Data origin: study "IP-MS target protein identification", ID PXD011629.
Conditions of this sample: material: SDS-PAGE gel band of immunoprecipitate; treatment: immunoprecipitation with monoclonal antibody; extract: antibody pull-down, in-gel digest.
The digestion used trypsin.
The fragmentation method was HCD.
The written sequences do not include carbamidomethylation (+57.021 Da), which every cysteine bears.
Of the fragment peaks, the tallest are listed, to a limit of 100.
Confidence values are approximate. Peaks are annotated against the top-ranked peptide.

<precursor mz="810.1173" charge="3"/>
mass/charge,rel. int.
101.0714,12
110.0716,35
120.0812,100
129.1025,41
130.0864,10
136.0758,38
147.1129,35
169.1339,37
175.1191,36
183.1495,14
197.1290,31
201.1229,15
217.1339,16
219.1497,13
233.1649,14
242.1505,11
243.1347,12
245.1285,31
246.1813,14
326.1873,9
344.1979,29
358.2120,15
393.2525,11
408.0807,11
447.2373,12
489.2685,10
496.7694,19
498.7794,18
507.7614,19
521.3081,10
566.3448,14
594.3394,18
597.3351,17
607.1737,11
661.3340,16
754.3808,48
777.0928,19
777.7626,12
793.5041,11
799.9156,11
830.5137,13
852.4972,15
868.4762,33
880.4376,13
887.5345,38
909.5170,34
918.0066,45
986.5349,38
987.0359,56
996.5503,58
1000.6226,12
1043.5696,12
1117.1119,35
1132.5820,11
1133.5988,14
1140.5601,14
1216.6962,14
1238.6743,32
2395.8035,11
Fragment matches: 120.0812 [Imm-F], 987.0359 [y18++ M+1], 918.0066 [y17++], 129.1025 [y1-H2O], 986.5349 [y18++], 887.5345 [y8], 169.1339 [a2], 147.1129 [y1], 110.0716 [Imm-H], 868.4762 [y16++], 1238.6743 [y11], 197.1290 [b2], 245.1285 [internal PF], 344.1979 [b3], 777.0928 [y21+++], 496.7694 [b9++], 594.3394 [b5], 217.1339 [internal PF-CO], 358.2120 [internal PFI], 246.1813 [y2], 566.3448 [a5], 830.5137 [y7], 1000.6226 [y9], 101.0714 [Imm-Q], 799.9156 [b15++], 393.2525 [y3], 521.3081 [y4], 130.0864 [y1-NH3], 326.1873 [b3-H2O]
Potential peptides:
* VPFIHVGNQVVSELGPIVQFVK with a sodium ion in place of a proton (+21.982 Da) (unlocalised)	0.90
Source protein: Metaxin-2 (MTX2, O75431); Residues: 72-93; Observed mass: 2427.330 Da